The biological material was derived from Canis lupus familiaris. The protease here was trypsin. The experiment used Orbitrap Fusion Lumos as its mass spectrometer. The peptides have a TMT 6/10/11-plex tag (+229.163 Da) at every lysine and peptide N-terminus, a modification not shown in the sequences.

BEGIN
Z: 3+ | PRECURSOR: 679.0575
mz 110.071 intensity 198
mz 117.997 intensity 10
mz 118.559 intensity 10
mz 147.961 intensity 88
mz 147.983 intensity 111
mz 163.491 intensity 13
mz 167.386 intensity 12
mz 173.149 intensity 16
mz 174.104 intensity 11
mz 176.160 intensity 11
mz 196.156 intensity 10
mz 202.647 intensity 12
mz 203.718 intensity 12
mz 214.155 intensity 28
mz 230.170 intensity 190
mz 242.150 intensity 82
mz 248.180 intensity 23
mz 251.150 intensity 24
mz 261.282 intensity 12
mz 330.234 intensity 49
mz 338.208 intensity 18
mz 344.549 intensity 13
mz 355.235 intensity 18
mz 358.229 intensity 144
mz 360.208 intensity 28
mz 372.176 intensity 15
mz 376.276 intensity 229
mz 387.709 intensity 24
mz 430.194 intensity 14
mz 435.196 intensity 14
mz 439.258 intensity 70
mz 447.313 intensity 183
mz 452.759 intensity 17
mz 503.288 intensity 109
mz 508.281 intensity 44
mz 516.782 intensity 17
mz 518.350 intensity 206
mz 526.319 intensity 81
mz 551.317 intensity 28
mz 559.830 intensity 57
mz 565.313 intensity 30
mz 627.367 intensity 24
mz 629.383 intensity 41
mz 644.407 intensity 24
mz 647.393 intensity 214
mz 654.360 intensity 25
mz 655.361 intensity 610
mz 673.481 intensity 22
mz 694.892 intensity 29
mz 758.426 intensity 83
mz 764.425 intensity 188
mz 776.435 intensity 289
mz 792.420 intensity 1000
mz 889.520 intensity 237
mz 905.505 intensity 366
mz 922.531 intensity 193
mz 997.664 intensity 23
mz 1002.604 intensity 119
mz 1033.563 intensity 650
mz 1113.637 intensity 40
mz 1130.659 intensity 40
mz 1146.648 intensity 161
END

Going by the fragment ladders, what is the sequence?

From precursor m/z 679.0575 and charge 3+, the neutral mass comes to 2034.151 Da.

y ladder as read from the C-terminus, with water plus a proton (19.018) as the base:
y1 376.276: +357.258 = K(+229.16)
y2 447.313: +71.037 = A
y3 518.350: +71.037 = A
y4 647.393: +129.043 = E
y5 776.435: +129.042 = E
y6 889.520: +113.085 = L/I
y7 1002.604: +113.084 = L/I
y8 1130.659: +128.055 = Q
Subtracting the last y ion from MH+: 904.50 = an open gap

b-ion ladder, read starting at the N-terminus, from a single proton (1.007):
b1 358.229: +357.222 = Q with the terminal +229.16
b3 526.319: +168.090 = a gap, perhaps A + P
b4 655.361: +129.042 = E
b5 792.420: +137.059 = H
b6 905.505: +113.085 = L/I
b7 1033.563: +128.058 = Q
b8 1146.648: +113.085 = L/I

Sequence with mass gaps: Q<gap 168.090>EHLQLLEEAAK. Mass does not tell L from I, so L stands for either.

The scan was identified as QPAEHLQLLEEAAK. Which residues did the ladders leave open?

The gap of 168.090 is PA, calculated 168.090.
Its calculated mass is 2034.152 Da, and the precursor gives 2034.151.

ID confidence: very strong, 99%
Fragment annotation:
y1+ 376.276
y2+ 447.313
y3+ 518.350
y4+ 647.393
y5+ 776.435
y6+ 889.520
y7+ 1002.604
y8+ 1130.659
b1+ 358.229
b3+ 526.319
b4+ 655.361
b5+ 792.420
b6+ 905.505
b7+ 1033.563
b8+ 1146.648
b10++ 694.892
y4-H2O+ 629.383
y5-H2O+ 758.426
y8-NH3+ 1113.637
b5-H2O++ 387.709
b7-H2O++ 508.281
b8-NH3++ 565.313
a1+ 330.234
a4+ 627.367
a5+ 764.425
LQ-CO internal 214.155
LQ internal 242.150
HL internal 251.150
LQL internal 355.235
LEE internal 372.176
PAEH internal 435.196
H immonium 110.071
cleaved tag 230.170